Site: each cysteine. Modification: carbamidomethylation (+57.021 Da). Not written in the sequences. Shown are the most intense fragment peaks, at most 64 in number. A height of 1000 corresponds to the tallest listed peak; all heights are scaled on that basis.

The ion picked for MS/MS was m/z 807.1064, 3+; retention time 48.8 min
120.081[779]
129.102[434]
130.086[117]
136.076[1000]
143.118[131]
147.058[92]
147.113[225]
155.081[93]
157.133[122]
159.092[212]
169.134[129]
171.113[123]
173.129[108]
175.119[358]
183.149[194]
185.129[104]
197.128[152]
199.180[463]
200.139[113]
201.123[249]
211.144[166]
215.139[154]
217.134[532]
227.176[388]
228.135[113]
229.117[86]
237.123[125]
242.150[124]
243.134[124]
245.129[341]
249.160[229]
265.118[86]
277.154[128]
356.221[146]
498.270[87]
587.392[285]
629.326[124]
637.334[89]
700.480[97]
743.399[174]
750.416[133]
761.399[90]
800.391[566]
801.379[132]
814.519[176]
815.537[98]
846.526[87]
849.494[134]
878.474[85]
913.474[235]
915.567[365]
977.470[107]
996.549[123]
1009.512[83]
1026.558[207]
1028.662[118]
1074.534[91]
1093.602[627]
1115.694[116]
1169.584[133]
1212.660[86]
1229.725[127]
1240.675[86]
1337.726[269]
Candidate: LLEVDYSELQNSLTNLSIIVR
Match confidence: almost certain
Chemical formula: C107H179N27O36 | Calculated monoisotopic mass: 2418.3006 Da | Mass error: -1.3 ppm | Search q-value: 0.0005 | Protein: Myosin VIIB (MYO7B, A0A8V0ZXA1) | Location: 358-378 | Taxon: Gallus gallus | Measured neutral mass: 2418.297 Da
Peaks accounted for: immonium Y at 136.076; y1 at 175.119; a2 at 199.180; b2 at 227.176; b3 at 356.221; y5 at 587.392; y6 at 700.480; y7 at 814.519; y8 at 915.567; y9 at 1028.662; y10 at 1115.694; y11 at 1229.725

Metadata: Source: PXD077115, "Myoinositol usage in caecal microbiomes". Sample species: Gallus gallus. Experimental condition: material: enrichment culture cell pellet from caecal digesta; treatment: 13C-labelled myo-inositol, 1 mM; dose: 1 mM; time: 8 hour incubation; medium: anaerobic minimal medium, 39 °C. Peptides were produced with trypsin as the protease. Setup: Q Exactive HF, HCD.